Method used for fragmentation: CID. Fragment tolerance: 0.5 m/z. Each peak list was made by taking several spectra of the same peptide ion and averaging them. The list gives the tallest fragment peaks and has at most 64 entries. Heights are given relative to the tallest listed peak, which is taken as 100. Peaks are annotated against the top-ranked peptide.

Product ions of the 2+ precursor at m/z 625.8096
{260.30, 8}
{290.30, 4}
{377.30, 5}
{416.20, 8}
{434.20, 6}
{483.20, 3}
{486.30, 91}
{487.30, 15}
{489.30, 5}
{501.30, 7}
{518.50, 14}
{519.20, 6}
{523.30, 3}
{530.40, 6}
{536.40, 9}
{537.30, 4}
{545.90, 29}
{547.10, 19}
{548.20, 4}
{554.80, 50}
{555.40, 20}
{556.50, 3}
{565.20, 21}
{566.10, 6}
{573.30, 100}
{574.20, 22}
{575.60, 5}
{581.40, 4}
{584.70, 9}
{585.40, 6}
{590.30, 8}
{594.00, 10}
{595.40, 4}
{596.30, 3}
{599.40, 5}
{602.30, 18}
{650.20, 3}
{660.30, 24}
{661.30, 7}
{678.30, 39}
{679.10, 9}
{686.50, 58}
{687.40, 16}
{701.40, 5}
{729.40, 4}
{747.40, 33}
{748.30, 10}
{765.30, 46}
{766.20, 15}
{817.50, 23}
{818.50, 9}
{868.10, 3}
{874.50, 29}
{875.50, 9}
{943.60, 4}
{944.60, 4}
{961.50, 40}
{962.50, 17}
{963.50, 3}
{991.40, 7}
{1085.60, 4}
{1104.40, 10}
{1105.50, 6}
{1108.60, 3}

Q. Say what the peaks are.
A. y2 = 260.30, b4 = 377.30, b5-H2O = 416.20, b5 = 434.20, y4 = 486.30, y4 M+1 = 487.30, y10-H2O++ = 545.90, y10++ = 554.80, b6 = 565.20, b6 M+1 = 566.10, y5 = 573.30, y5 M+1 = 574.20, y11++ = 590.30, b7-H2O = 660.30, b7-H2O M+1 = 661.30, b7 = 678.30, y6 = 686.50, y6 M+1 = 687.40, b8-H2O = 747.40, b8-H2O M+1 = 748.30, b8 = 765.30, b8 M+1 = 766.20, y7 = 817.50, y7 M+1 = 818.50, y8 = 874.50, y8 M+1 = 875.50, y9 = 961.50, y9 M+1 = 962.50, b10 = 991.40, b11 = 1104.40, b11 M+1 = 1105.50, y10 = 1108.60

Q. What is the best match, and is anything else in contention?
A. AAM[Oxidation]SGMLSPELK
How sure: high, 99%

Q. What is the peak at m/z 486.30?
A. The signal at m/z 486.30 corresponds to y4, namely the last 4 residues (PELK), charge 1+.

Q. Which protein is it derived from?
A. Translation initiation factor IF-2 (infB, P0A705), residues 780 to 791.

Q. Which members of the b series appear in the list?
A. b4, b5, b6, b7, b8, b10 and b11.

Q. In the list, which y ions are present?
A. y2, y4, y5, y6, y7, y8, y9, y10 and y11.